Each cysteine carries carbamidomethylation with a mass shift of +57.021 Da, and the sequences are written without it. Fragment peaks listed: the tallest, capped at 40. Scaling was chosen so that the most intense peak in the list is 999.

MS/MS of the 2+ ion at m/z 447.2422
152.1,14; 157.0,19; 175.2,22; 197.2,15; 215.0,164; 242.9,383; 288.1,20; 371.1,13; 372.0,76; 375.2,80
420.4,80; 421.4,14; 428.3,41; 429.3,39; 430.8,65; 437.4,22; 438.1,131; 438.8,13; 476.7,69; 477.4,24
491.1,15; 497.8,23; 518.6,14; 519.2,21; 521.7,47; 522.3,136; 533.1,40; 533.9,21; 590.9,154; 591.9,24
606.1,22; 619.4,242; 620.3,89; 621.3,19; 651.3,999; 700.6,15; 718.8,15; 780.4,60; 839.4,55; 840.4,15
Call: LEEFSIR
Reliability: 99%
Also possible: -
Formula: C40H64N10O13; Monoisotopic mass: 892.4654 Da; Bonds covered: 6 of 6; From protein: Helix-turn-helix protein (C8U37_104135, A0A2T5INV2); Position in protein: 151-157; Organism: Trichococcus patagoniensis; Order taken from the database: none
What each peak is:
* 175.2 = y1
* 215.0 = a2
* 242.9 = b2
* 288.1 = y2
* 372.0 = b3
* 375.2 = y3
* 438.1 = parent-H2O 2+
* 519.2 = b4
* 522.3 = y4
* 606.1 = b5
* 651.3 = y5
* 780.4 = y6

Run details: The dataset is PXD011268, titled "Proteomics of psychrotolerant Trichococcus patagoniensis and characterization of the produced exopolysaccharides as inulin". Sample from Trichococcus patagoniensis. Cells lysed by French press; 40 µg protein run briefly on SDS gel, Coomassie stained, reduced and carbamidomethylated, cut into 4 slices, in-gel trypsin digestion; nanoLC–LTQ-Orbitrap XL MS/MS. Conditions of this sample: strain: DSM 18806T; material: cells; treatment: growth at 30 °C; extract: French press lysate, in-gel tryptic digest; fraction: gel slice c. The proteins were cleaved with trypsin. Fragmentation was done with CID. The fragment scans are low resolution (about ±0.5 m/z).